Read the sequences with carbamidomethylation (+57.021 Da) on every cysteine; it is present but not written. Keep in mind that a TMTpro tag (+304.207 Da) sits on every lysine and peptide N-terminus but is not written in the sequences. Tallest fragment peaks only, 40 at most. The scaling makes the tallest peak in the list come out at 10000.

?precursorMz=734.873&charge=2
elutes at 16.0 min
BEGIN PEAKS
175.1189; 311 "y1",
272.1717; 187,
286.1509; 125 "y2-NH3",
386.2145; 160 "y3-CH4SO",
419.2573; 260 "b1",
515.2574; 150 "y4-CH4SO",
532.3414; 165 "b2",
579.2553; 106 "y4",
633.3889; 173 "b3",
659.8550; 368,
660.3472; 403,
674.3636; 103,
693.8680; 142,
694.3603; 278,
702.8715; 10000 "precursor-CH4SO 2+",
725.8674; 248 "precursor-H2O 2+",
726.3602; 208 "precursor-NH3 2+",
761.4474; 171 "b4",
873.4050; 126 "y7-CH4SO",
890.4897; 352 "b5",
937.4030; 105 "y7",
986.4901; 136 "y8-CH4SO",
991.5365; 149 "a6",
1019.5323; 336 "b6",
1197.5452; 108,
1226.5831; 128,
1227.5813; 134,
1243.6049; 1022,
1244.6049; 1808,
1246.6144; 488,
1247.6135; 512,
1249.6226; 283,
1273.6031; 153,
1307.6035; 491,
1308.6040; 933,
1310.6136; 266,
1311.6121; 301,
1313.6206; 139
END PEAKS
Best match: NLTQEEM[Oxidation]QR (confidence 90%)
Molecular formula: C53[13C]7H102N16[15N]2O22S
Calculated mass: 1467.7312 Da
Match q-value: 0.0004
Species: Mus musculus
Precursor neutral mass: 1467.731 Da

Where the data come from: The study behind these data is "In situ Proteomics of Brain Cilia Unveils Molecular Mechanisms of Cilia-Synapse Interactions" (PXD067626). The biological material was derived from Mus musculus. Experimental condition: extract: streptavidin-enriched biotinylated proteins; fraction: fraction 1. Proteolytic enzyme: trypsin. Which fragmentation method? HCD.